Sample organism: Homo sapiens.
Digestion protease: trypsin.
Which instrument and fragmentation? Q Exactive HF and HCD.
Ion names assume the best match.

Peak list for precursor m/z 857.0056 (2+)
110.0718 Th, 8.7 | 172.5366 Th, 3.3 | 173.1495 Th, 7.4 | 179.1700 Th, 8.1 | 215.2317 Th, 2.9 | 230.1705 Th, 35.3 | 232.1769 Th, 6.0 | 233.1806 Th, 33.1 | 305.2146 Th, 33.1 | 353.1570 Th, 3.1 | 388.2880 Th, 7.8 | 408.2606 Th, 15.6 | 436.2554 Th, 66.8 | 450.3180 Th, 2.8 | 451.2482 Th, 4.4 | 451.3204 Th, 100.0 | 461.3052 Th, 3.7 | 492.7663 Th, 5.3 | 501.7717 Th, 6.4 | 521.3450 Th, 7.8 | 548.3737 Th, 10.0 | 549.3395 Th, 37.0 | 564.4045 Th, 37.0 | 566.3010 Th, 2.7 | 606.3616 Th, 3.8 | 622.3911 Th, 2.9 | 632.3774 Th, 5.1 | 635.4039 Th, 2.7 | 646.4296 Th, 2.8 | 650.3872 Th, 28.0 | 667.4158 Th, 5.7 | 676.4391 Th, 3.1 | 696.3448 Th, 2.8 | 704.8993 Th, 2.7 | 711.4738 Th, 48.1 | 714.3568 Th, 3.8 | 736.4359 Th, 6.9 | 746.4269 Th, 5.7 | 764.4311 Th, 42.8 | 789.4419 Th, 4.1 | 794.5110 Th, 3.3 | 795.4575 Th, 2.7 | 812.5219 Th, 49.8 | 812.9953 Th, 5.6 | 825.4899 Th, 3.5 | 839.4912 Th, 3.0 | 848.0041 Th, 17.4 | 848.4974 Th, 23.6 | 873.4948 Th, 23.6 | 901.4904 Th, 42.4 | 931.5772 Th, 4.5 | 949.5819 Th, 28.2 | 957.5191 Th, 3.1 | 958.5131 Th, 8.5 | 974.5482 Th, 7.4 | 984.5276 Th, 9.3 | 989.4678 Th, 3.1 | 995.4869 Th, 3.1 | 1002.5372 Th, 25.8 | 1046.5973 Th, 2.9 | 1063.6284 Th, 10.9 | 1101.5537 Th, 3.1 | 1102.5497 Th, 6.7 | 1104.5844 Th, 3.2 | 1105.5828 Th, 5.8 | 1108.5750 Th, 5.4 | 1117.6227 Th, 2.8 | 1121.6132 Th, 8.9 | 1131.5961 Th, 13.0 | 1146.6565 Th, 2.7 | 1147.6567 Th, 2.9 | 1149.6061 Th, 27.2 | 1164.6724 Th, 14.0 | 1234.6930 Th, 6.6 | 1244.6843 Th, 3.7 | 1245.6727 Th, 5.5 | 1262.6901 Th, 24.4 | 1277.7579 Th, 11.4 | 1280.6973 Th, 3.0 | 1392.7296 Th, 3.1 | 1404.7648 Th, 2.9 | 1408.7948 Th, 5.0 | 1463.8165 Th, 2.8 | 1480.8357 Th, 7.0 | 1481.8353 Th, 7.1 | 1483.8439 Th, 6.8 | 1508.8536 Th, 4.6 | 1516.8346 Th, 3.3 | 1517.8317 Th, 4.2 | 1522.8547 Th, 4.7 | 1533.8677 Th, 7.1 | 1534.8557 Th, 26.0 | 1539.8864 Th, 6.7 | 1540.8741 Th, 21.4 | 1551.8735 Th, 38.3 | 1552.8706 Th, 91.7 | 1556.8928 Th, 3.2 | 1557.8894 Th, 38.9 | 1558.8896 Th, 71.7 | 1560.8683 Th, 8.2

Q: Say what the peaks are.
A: 451.32 y(1) +K[TMTpro] | 564.40 y(2) +I | 711.47 y(3) +F | 812.52 y(4) +T | 949.58 y(5) +H | 1063.63 y(6) +N | 1164.67 y(7) +T | 1277.76 y(8) +L | 436.26 b(1) +[TMTpro]-M | 549.34 b(2) +L | 650.39 b(3) +T | 764.43 b(4) +N | 901.49 b(5) +H | 451.25 b(5)++ | 1002.54 b(6) +T | 501.77 b(6)++ | 1149.61 b(7) +F | 1262.69 b(8) +I | 794.51 y(4)-H2O | 931.58 y(5)-H2O | 1046.60 y(6)-NH3 | 1146.66 y(7)-H2O | 632.38 b(3)-H2O | 746.43 b(4)-H2O | 984.53 b(6)-H2O | 492.77 b(6)-H2O++ | 1131.60 b(7)-H2O | 566.30 b(7)-H2O++ | 1244.68 b(8)-H2O | 1245.67 b(8)-NH3 | 408.26 a(1) | 521.35 a(2) | 622.39 a(3) | 736.44 a(4) | 873.49 a(5) | 974.55 a(6) | 1121.61 a(7) | 1234.69 a(8) | 848.00 prec-H2O++ | 848.50 prec-NH3++ | 353.16 TNH internal | 110.07 immonium H | 305.21 tag ion | 1147.66 y(7)-H2O M+1

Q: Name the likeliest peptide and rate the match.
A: [TMTpro]-MLTNHTFIK[TMTpro] [confident, 99%]

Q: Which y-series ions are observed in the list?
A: y1, y2, y3, y4, y5, y6, y7 and y8.